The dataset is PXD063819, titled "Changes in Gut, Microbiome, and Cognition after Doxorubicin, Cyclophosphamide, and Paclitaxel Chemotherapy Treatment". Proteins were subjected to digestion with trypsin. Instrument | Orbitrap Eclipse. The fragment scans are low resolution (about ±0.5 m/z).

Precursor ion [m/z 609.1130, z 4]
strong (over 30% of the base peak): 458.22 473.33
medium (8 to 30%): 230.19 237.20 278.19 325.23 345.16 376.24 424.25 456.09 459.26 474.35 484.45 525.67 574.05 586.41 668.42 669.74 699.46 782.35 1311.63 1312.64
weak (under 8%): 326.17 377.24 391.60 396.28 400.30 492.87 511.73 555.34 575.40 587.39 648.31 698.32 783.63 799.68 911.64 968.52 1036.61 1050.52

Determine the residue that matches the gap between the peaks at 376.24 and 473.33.
A gap of 97.09 fits proline (P), residue mass 97.05.

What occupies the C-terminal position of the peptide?
Lysine, symbol K.

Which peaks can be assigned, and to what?
y1 +K[TMT6plex]: 376.24
y2 +P: 473.33
y2++: 237.20
y3 +I: 586.41
y4 +I: 699.46
b1 +[TMT6plex]-D: 345.16
b2 +I: 458.22
b3 +P: 555.34
b3++: 278.19
b4 +L: 668.42
b5 +N: 782.35
b7++ +QG: 484.45
b10 +C[Carbamidomethyl]LA: 1311.63
y1 iso1: 377.24
b2 iso1: 459.26
y2 iso1: 474.35

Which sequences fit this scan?
1. [TMT6plex]-DIPLNQGC[Carbamidomethyl]LAPVQVIIPK[TMT6plex]: confident, 99%